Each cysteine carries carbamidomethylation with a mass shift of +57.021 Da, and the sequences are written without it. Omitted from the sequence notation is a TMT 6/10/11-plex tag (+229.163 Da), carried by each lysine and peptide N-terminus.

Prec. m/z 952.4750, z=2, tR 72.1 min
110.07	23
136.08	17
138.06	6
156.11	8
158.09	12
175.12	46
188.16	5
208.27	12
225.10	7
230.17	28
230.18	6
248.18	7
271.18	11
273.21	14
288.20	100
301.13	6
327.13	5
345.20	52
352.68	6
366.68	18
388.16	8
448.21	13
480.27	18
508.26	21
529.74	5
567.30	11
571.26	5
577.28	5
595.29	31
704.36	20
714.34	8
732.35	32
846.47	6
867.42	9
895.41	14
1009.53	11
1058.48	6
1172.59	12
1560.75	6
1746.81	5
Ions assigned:
y1: 175.12
y2: 288.20
y7: 846.47
y8: 1009.53
y9: 1172.59
b1: 345.20
b2: 508.26
b3: 595.29
b4: 732.35
b5: 895.41
b6: 1058.48
b6²⁺: 529.74
y1-NH3: 158.09
y2-NH3: 271.18
b3-H2O: 577.28
b4-H2O: 714.34
b7-H2O²⁺: 571.26
a2: 480.27
a3: 567.30
a4: 704.36
a5: 867.42
int. SH: 225.10
int. HY: 301.13
int. YY: 327.13
int. YSH: 388.16
H immonium: 110.07
Y immonium: 136.08
intact tag: 230.17
Peptide call: DYSHYYTTIQDLR
Estimated probability: 99%
Mods: only the fixed ones | Precursor error: +2.1 ppm | Protein's organism: Homo sapiens | Precursor neutral mass: 1902.935 Da

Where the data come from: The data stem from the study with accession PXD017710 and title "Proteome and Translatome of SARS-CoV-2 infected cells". Sample origin: Homo sapiens. Sample details: run type: fraction series; material: cells; fraction: 4. Proteolysis: trypsin. Mass spectrometer: Q Exactive HF. Fragmentation method: HCD.